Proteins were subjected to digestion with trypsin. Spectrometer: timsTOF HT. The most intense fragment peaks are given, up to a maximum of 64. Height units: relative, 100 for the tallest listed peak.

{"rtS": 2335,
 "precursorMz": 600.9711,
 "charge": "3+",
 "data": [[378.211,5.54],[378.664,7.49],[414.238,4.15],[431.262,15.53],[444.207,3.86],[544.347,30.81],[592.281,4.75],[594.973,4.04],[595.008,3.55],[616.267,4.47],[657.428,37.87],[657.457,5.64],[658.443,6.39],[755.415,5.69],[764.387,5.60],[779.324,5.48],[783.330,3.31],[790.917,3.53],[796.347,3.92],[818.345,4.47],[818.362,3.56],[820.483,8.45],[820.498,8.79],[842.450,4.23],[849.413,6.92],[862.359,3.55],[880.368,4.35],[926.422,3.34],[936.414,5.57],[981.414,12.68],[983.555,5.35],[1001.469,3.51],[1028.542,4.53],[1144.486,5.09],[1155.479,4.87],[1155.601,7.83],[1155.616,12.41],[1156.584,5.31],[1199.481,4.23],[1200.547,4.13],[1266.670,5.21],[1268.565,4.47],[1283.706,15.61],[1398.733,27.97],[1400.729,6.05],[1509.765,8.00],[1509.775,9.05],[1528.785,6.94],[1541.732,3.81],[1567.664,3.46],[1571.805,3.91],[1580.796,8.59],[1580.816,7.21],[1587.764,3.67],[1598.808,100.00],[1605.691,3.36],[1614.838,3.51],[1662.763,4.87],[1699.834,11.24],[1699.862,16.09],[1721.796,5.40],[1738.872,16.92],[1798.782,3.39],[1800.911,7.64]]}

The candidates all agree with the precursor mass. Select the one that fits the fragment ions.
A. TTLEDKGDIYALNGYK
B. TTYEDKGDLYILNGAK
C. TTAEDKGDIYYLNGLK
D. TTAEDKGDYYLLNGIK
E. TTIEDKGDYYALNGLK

D, peptide TTAEDKGDYYLLNGIK. b and y ion matches: 2 for A, 2 for B, 11 for C, 15 for D and 5 for E.

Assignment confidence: 0.99
Identified fragments: {"y4-NH3": 414.24, "y4": 431.26, "internal AEDK": 444.21, "y5": 544.35, "prec-H2O+++": 594.97, "y6": 657.43, "y13++": 764.39, "b8": 818.35, "y7": 820.50, "b9": 981.41, "y8": 983.56, "b10": 1144.49, "y10": 1155.60, "y11-NH3": 1266.67, "y11": 1283.71, "y12": 1398.73, "y13-H2O": 1509.77, "b14": 1541.73, "y14-H2O": 1580.80, "y14": 1598.81, "y15": 1699.86, "prec": 1800.91}